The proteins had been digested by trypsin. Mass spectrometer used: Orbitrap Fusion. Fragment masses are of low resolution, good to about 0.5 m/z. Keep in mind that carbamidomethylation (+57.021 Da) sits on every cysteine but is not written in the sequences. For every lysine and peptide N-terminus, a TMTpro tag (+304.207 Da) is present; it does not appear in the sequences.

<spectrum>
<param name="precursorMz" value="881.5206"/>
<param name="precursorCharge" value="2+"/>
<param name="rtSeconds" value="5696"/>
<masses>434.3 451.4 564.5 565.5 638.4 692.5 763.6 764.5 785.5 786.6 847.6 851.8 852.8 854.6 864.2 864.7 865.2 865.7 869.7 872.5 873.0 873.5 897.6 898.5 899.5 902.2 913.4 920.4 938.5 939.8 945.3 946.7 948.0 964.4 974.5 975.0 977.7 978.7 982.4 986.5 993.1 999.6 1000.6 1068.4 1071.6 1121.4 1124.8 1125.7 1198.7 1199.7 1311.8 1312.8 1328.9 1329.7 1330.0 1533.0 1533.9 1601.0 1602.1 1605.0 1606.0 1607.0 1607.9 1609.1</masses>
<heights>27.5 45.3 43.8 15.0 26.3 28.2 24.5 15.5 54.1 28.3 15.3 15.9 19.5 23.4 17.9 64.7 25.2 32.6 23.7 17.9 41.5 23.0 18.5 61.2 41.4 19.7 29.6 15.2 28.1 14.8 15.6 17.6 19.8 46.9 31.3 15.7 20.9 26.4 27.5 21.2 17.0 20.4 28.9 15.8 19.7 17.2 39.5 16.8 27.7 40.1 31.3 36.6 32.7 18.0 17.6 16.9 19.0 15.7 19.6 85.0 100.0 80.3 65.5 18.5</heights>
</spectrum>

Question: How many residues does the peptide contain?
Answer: Residues: 10.

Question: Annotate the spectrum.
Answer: 451.4 (y1 +K); 564.5 (y2 +L); 692.5 (y3 +Q); 763.6 (y4 +A); 864.7 (y5 +T); 977.7 (y6 +L); 1124.8 (y7 +F); 1328.9 (y9 +GF); 434.3 (b1 +E); 638.4 (b3 +GF); 785.5 (b4 +F); 898.5 (b5 +L); 999.6 (b6 +T); 1198.7 (b8 +AQ); 1311.8 (b9 +L); 847.6 (y5-NH3); 873.0 (prec-H2O(2+)); 565.5 (y2 isotope); 764.5 (y4 isotope); 786.6 (b4 isotope); 899.5 (b5 isotope); 1125.7 (y7 isotope); 1329.7 (y9 isotope)

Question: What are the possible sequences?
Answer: EGFFLTAQLK
Confidence: high

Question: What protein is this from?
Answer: Thrombospondin-2 (EGK_15524, G7MR81), residues 82 to 91; the same sequence is also encoded elsewhere (other genes: 1).

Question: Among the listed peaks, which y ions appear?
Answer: y1, y2, y3, y4, y5, y6, y7 and y9.